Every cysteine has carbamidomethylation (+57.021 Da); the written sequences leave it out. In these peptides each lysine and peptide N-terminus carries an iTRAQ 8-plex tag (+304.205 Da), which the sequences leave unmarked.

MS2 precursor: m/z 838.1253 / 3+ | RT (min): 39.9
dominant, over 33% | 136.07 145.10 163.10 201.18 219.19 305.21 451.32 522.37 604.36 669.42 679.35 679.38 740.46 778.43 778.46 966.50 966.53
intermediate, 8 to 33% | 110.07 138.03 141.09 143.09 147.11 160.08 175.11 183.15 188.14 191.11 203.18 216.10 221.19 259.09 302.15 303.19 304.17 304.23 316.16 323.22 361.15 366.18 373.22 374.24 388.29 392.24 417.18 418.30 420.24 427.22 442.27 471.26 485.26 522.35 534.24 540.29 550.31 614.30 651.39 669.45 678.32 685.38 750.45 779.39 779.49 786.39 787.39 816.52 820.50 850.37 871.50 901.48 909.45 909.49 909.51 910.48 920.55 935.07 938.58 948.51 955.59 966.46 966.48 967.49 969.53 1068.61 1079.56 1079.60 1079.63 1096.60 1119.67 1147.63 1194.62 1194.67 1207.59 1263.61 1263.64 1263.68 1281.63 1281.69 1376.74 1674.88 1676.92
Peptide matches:
1. STGEVMGIDSLYNTAFAK: secure, 99%
Modifications: only the fixed ones
Theoretical neutral mass: 2511.3140 Da
Error: +15.9 ppm
Cleavages seen: 13 of 17
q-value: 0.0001
Measured neutral mass: 2511.354 Da
Residues whose order the peaks leave open: T2-G3, L11-T14
Matched peaks: 302.15 internal-MGI; 392.24 b1; 417.18 internal-GEVM; 451.32 y1; 522.35 y2; 550.31 b3; 669.42 y3; 679.35 b4; 740.46 y4; 778.43 b5; 909.45 b6; 966.48 b7; 1079.56 b8; 1194.62 b9; 1263.61 b10-18; 1281.63 b10

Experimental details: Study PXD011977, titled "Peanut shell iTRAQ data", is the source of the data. Biological source: Arachis hypogaea. The enzyme used for digestion was trypsin. Instrument | TripleTOF 5600.